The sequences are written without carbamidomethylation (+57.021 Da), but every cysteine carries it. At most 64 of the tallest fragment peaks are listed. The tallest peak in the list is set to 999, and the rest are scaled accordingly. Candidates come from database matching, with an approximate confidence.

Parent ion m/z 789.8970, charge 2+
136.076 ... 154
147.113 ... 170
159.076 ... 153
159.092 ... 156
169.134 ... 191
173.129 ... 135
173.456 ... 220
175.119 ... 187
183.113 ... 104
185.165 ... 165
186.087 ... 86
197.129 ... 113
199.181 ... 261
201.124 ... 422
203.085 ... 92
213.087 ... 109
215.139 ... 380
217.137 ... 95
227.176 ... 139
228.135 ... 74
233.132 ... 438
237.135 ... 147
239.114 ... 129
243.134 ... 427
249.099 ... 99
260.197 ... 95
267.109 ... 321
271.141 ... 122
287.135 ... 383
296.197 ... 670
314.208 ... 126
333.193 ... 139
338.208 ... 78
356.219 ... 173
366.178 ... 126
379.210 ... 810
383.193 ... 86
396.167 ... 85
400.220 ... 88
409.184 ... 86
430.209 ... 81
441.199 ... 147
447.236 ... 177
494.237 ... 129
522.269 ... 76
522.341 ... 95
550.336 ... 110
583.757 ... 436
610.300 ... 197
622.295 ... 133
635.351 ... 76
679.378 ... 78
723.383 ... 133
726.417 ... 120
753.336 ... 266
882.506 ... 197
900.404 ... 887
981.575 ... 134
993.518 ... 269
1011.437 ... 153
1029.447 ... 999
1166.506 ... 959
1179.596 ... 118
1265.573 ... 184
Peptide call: LSLVHEFMQDFGR
Chance of being right: 90%
Modifications: none
Calculated monoisotopic mass: 1577.7660 Da
Intensity explained: 54%
Bond coverage: 10 of 12
Source protein: Uncharacterized protein (HMPREF0397_0518, D5RBD3)
Residues: 77-89
Species: Fusobacterium nucleatum
Interpreted peaks: 173.129 is a2, 175.119 is y1, 183.113 is b2-H2O, 201.124 is b2, 237.135 is internal VH, 239.114 is internal HE-CO, 249.099 is internal HE-H2O, 267.109 is internal HE, 296.197 is b3-H2O, 314.208 is b3, 366.178 is internal VHE, 379.210 is y3, 494.237 is y4, 522.341 is a5, 550.336 is b5, 583.757 is y9(2+), 622.295 is y5, 679.378 is b6, 753.336 is y6, 900.404 is y7, 1011.437 is y8-H2O, 1029.447 is y8, 1166.506 is y9, 1265.573 is y10
Probable co-eluting peptide: EILELVGVHDILTK, charge 2, m/z 789.96; its peaks: 147.113 is y1, 243.134 is b2, 356.219 is b3, 726.417 is y6, 882.506 is y8, 981.575 is y9

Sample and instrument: The sample was obtained from Fusobacterium nucleatum subsp. nucleatum ATCC 23726. Conditions of this sample: strain: ATCC 23726; material: cells; genome: NZ_CP028109.1. Digestion was done with trypsin. The fragmentation method was HCD, and the measurements were made on Orbitrap Fusion.